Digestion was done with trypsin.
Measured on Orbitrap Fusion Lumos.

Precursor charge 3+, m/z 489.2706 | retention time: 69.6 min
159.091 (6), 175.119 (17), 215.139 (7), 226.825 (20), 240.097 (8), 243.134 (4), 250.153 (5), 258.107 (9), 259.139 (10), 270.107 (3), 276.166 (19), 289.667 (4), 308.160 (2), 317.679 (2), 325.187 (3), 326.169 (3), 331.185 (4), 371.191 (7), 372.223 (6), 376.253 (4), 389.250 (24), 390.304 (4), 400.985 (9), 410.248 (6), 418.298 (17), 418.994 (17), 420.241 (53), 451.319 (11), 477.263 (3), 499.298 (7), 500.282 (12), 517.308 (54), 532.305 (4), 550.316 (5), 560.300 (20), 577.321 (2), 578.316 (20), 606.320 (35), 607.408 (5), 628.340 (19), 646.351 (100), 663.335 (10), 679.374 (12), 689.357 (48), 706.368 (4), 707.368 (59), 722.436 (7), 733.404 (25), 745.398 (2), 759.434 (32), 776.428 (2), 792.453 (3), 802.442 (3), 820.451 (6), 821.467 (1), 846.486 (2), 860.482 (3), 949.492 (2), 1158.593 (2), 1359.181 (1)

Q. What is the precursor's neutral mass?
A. Neutral mass = 3 × (m/z − 1.00728) = 1464.790 Da.

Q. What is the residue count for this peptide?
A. The peptide is 9 residues long.

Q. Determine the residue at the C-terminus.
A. R (arginine).

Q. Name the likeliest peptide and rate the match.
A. [TMTpro]-DWTIEQITR, confident

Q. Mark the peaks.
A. 159.091 = immonium W, 175.119 = y1, 215.139 = internal-TI, 240.097 = internal-EQ-H2O, 243.134 = internal-IE, 250.153 = y4-H2O²⁺, 258.107 = internal-EQ, 259.139 = y2-NH3, 276.166 = y2, 371.191 = internal-IEQ, 372.223 = y3-NH3, 389.250 = y3, 420.241 = b1, 499.298 = y4-H2O, 500.282 = y4-NH3, 517.308 = y4, 606.320 = b2, 628.340 = y5-H2O, 646.351 = y5, 679.374 = a3, 689.357 = b3-H2O, 707.368 = b3, 733.404 = precursor²⁺, 759.434 = y6, 792.453 = a4, 802.442 = b4-H2O, 820.451 = b4, 860.482 = y7, 949.492 = b5

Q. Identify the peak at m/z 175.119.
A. m/z 175.119: y1, the last residue (R), charge 1+.

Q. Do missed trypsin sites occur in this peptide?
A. No missed sites.

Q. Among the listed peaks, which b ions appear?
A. b1, b2, b3, b4 and b5.